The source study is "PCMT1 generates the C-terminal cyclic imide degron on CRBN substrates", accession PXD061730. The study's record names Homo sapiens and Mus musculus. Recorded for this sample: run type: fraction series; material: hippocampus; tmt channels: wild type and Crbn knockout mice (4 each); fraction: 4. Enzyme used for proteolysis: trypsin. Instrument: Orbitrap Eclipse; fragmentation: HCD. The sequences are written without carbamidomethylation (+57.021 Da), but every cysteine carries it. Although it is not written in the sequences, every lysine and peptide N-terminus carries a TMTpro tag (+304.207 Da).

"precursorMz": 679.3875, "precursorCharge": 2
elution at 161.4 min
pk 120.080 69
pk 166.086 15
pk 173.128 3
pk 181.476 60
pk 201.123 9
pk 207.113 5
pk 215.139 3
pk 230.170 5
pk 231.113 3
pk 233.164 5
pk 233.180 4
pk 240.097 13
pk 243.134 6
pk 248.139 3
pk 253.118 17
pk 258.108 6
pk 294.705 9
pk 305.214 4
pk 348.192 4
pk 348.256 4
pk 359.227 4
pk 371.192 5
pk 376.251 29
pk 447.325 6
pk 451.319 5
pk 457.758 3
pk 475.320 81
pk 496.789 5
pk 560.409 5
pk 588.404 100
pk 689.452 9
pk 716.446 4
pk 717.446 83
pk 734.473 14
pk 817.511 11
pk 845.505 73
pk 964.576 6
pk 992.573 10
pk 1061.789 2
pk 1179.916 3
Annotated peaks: 166.086 -> y1 | 253.118 -> y2 | 376.251 -> b1 | 475.320 -> b2 | 588.404 -> b3 | 717.446 -> b4 | 845.505 -> b5 | 992.573 -> b6 | 348.192 -> y3-H2O | 348.256 -> a1 | 447.325 -> a2 | 560.409 -> a3 | 689.452 -> a4 | 817.511 -> a5 | 964.576 -> a6 | 173.128 -> internal-LS-CO | 201.123 -> internal-LS | 215.139 -> internal-LE-CO | 240.097 -> internal-EQ-H2O | 243.134 -> internal-LE | 258.108 -> internal-EQ | 371.192 -> internal-LEQ | 120.080 -> Imm-F | 305.214 -> cleaved tag
Proposed sequence: AVLEQFLSF
Confidence: secure
Alternatives: n/a
Modifications: only the fixed ones | Theoretical neutral mass: 1356.7614 Da | Residues the ladder does not order: none